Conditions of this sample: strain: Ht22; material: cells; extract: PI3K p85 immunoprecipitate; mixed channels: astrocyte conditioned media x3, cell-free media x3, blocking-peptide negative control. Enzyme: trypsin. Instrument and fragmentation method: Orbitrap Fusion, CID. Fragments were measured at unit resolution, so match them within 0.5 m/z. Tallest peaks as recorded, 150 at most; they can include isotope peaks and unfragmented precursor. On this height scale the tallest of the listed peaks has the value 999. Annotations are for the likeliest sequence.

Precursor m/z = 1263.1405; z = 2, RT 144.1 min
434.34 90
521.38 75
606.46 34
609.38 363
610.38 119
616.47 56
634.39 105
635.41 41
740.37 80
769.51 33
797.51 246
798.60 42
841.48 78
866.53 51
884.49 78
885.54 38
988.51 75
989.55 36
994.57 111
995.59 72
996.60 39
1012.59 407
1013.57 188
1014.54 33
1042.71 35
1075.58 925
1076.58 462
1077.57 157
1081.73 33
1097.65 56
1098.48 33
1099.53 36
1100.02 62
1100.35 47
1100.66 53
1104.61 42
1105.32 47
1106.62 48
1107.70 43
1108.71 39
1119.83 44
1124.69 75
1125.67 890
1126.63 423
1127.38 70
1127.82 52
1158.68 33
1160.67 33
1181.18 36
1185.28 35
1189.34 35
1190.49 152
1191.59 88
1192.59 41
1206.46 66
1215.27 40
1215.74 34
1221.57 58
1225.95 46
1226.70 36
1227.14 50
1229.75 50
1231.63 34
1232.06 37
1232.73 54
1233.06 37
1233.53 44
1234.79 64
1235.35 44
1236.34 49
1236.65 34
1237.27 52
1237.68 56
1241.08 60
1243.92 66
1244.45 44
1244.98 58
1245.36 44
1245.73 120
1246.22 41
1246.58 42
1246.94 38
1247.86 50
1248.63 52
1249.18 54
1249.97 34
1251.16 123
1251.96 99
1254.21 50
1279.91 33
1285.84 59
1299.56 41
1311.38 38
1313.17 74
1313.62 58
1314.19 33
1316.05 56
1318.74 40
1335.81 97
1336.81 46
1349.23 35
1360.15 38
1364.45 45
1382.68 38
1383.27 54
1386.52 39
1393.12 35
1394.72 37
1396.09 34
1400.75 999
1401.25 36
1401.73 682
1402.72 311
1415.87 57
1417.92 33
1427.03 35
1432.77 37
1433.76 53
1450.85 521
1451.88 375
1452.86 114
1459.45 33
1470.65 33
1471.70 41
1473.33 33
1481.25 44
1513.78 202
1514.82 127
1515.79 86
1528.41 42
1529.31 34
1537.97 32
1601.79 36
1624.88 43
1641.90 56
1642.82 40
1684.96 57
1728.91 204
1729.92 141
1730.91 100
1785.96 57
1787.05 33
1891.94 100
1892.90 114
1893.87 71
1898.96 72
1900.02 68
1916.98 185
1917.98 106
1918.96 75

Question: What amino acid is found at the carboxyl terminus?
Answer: Arginine, symbol R.

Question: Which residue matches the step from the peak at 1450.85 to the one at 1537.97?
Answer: Subtraction gives 87.12, which matches the residue mass of serine (S) (87.03).

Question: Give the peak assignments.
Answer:
- b1, 434.34
- b2, 521.38
- a3, 606.46
- y5, 609.38
- y5 isotope, 610.38
- b3-H2O, 616.47
- b3, 634.39
- b3 isotope, 635.41
- y6, 740.37
- a4, 769.51
- b4, 797.51
- b4 isotope, 798.60
- y7, 841.48
- b5-H2O, 866.53
- b5, 884.49
- b5 isotope, 885.54
- y8, 988.51
- y8 isotope, 989.55
- b6-H2O, 994.57
- b6, 1012.59
- b6 isotope, 1013.57
- y9, 1075.58
- y9 isotope, 1076.58
- a7, 1097.65
- b7, 1125.67
- b7 isotope, 1126.63
- y10, 1190.49
- y10 isotope, 1191.59
- b9-NH3, 1318.74
- b9, 1335.81
- b9 isotope, 1336.81
- y12-H2O, 1382.68
- y12, 1400.75
- b10-H2O, 1432.77
- b10-NH3, 1433.76
- b10, 1450.85
- b10 isotope, 1451.88
- y13, 1513.78
- y13 isotope, 1514.82
- b11, 1537.97
- y14-NH3, 1624.88
- y14, 1641.90
- y14 isotope, 1642.82
- b12, 1684.96
- y15, 1728.91
- y15 isotope, 1729.92
- b13, 1785.96
- b13 isotope, 1787.05
- y16, 1891.94
- y16 isotope, 1892.90
- b14-H2O, 1898.96
- b14, 1916.98
- b14 isotope, 1917.98

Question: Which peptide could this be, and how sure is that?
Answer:
- [iTRAQ8plex]-ESLYSQLPIDSFTMPSYSR (firm)

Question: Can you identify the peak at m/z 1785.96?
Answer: For m/z 1785.96, the assignment is b13: the first 13 residues (ESLYSQLPIDSFT), charge 1+.

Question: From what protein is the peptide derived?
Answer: Phosphatidylinositol 4,5-bisphosphate 3-kinase catalytic subunit alpha isoform (Pik3ca, P42337), residues 291 to 309.

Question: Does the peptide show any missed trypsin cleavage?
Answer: None present.

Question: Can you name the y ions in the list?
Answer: y5, y6, y7, y8, y9, y10, y12, y13, y14, y15 and y16.